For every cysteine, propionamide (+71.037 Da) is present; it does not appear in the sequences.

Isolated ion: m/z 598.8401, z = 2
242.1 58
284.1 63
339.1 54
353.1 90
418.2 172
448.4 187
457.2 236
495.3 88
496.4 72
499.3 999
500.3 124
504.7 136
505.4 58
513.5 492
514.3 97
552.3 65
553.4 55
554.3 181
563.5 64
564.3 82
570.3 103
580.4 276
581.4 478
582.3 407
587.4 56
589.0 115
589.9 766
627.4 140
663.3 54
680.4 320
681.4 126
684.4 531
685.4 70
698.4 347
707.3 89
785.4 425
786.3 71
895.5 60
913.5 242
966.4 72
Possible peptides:
#1 DAPTKGKNPLR, probability 98%
Mods: none | Elemental formula: C51H89N17O16 | Precursor mass error: -1.4 ppm | Matched intensity: 53% | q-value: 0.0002 | Residues the ladder does not order: D1-P3, T4-K5, N8-R11
Explained peaks:
y4 499.3
precursor-H2O^2+ 589.9
y6 684.4
b7 698.4
b7-H2O 680.4
y8 913.5
y8^2+ 457.2
y8-H2O^2+ 448.4
y5 627.4
y4 M+1 500.3
b6 570.3
b5-H2O 495.3
y6 M+1 685.4
b6-H2O 552.3
b3 284.1
y8-H2O 895.5

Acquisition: Sample conditions: run type: fraction series; organism: Methanosaeta and Candidatus Velamenicoccus archaeovorus (enrichment culture); material: cells; medium: methanogenic medium with limonene as carbon source; extract: 10 000 S pellet (10kS cells); fraction: gel slice 02. Proteins were cut into peptides with trypsin. For these measurements the instrument was LTQ Orbitrap Velos and fragmentation was done by CID. Expect fragment mass errors of up to 0.5 m/z.